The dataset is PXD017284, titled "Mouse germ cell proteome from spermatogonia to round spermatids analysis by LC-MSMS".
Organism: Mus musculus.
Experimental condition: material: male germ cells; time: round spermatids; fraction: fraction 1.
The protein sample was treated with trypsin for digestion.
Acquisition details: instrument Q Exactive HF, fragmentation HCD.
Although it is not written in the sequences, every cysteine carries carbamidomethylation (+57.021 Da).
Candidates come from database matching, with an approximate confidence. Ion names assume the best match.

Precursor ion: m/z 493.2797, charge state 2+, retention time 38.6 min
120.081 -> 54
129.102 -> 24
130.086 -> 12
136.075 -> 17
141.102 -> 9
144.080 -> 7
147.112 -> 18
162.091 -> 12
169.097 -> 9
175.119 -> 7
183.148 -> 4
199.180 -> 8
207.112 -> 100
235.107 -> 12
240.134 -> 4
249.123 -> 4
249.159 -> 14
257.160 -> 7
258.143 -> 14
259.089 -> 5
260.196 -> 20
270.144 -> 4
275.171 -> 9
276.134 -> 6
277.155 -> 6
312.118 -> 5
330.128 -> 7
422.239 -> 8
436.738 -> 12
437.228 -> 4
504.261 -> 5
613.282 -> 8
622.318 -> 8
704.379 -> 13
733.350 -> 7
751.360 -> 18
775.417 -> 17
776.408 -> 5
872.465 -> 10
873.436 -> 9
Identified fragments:
y1 +K 147.11
y2 +L 260.20
y4 +ED 504.26
y6 +TV 704.38
y7 +A 775.42
y8 +P 872.47
y8^2 436.74
y1-18 129.10
y1-17 130.09
a2 183.15
int PAT 270.14
int PATVED 613.28
ID: IPATVEDLK, 0.99
Chemical formula: C44H76N10O15 | Intensity explained: 28% | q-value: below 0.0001 | Source protein: Zinc finger MYM-type protein 2 (Zmym2, Q9CU65) | Organism: Mus musculus | Order not fixed by the main ion series: T4-V5, E6-D7